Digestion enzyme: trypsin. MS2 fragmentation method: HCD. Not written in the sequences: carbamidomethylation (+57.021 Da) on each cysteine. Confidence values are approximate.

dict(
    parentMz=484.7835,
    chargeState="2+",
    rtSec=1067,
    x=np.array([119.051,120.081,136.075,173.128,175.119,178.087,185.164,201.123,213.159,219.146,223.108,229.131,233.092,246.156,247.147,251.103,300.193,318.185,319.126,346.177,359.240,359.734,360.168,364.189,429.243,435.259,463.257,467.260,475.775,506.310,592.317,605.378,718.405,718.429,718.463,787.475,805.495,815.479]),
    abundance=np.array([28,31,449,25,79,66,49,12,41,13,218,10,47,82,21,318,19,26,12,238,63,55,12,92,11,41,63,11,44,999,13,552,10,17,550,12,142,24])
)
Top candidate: YSIVFIAR 99%
Molecular formula: C47H73N11O11; Bonds covered: 7 of 7; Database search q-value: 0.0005
Matched peaks: imm(F) = 120.081 | imm(Y) = 136.075 | internal-SI-CO = 173.128 | y1 = 175.119 | internal-IV-CO = 185.164 | internal-SI = 201.123 | internal-IV = 213.159 | a2 = 223.108 | y2-NH3 = 229.131 | b2-H2O = 233.092 | y2 = 246.156 | b2 = 251.103 | internal-SIV = 300.193 | b3-H2O = 346.177 | y3 = 359.240 | y6++ = 359.734 | b3 = 364.189 | a4 = 435.259 | b4 = 463.257 | prec-H2O++ = 475.775 | y4 = 506.310 | b5-H2O = 592.317 | y5 = 605.378 | y6 = 718.463 | y7 = 805.495